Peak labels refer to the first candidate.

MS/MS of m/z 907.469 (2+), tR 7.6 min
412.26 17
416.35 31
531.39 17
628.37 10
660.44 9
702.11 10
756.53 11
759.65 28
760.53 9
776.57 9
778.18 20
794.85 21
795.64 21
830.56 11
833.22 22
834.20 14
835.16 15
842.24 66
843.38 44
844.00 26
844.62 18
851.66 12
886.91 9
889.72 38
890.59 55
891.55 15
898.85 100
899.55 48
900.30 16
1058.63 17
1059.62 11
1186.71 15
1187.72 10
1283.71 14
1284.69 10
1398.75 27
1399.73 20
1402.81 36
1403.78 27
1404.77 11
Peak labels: {"416.35": "y3", "531.39": "y4", "660.44": "y5", "830.56": "y7", "1058.63": "y9", "1186.71": "y10", "1402.81": "y12", "702.11": "y12²⁺", "412.26": "b4", "628.37": "b6", "756.53": "b7", "1283.71": "b12", "1398.75": "b13", "778.18": "b14²⁺", "842.24": "b15²⁺", "759.65": "y13²⁺ or y6", "898.85": "p-H2O²⁺", "1059.62": "y9 M+1", "1187.72": "y10 M+1", "1284.69": "b12 M+1", "1399.73": "b13 M+1", "1403.78": "y12 M+1"}
Candidates, best first:
1. KPADSEKNNAVEDRKL (confident)
Modifications: none; Theoretical neutral mass: 1812.9330 Da; Matched intensity: 56%; Bond coverage: 9 of 15; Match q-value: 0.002; Protein: CUGBP Elav-like family member 1 (CELF1, Q92879); Taxon: Homo sapiens; Neutral mass: 1812.923 Da; Order not fixed by the main ion series: K1-D4, S5-E6, A10-V11

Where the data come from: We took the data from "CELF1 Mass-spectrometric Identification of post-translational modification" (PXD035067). Sample source (organism): Homo sapiens. Recorded for this sample: strain: MCF-10A; material: cells, GFP-CELF1 immunoprecipitate gel band; genotype: overexpression of GFP-tagged wild-type CELF1; extract: chymotrypsin digest. enzyme=chymotrypsin. The mass spectrometer used was Orbitrap Fusion Lumos, with CID as the fragmentation method. Fragments were measured at unit resolution, so match them within 0.5 m/z.